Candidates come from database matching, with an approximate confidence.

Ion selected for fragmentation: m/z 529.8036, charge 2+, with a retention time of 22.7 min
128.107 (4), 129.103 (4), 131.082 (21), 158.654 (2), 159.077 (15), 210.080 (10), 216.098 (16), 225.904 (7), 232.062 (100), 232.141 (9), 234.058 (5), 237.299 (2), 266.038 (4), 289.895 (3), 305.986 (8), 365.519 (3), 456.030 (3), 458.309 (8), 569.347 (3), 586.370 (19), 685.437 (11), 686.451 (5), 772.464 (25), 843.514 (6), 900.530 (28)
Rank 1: SAGASVQLLGR
Probability: 99%
PTMs: none
Chemical formula: C44H79N15O15
Precursor mass error: +4.4 ppm
Bond coverage: 7 of 10
Observed mass: 1057.593 Da
Assignments:
a2 131.082
b2 159.077
b3 216.098
y2 232.141
y4 458.309
y5-NH3 569.347
y5 586.370
y6 685.437
y7 772.464
y8 843.514
y9 900.530

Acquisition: The proteins had been digested by trypsin. Acquired on Q Exactive HF with HCD.